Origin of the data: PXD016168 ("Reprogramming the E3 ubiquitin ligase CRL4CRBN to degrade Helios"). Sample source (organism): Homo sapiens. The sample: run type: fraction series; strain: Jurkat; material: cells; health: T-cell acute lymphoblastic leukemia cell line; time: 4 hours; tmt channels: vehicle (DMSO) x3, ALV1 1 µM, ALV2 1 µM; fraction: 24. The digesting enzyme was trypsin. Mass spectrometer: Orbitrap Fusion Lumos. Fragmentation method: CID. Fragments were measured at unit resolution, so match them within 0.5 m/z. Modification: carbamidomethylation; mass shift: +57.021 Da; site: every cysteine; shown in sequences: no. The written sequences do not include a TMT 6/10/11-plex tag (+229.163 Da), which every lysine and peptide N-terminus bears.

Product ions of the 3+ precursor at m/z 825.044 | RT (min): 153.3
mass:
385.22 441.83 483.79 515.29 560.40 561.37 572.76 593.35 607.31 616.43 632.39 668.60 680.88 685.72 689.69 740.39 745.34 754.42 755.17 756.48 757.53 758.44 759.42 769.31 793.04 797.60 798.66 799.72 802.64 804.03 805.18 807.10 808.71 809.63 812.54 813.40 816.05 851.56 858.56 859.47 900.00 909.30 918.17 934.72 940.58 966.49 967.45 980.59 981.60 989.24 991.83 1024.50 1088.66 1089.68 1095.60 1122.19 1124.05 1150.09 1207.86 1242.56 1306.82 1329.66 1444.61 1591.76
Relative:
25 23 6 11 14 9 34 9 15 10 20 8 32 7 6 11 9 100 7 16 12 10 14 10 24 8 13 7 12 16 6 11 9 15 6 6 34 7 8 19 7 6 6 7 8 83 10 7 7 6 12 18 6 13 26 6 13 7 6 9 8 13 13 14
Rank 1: EGSEHLFDSFEPETYWDR - 0.99
Share of listed intensity explained: 54% | Bond coverage: 11 of 17 | Protein: GATOR1 complex protein DEPDC5 (DEPDC5, O75140) | Protein positions: 1451-1468 | Organism: Homo sapiens | Measured neutral mass: 2472.110 Da | Stretches of unproven order: E1-E4, P12-E13, Y15-D17
Annotation:
385.22,b5^2
441.83,b6^2
483.79,y7^2
515.29,b7^2
572.76,b8^2
607.31,b9-18^2
616.43,b9^2
632.39,b4
680.88,b10-18^2 or y16-18^3
740.39,y5
745.34,b11-18^2
754.42,b11^2
769.31,b5
851.56,y6-18
858.56,b13-18^2
918.17,b14^2
966.49,y7
967.45,y7 isotope
1095.60,y8
1150.09,b17^2
1242.56,y9
1329.66,y10
1444.61,y11
1591.76,y12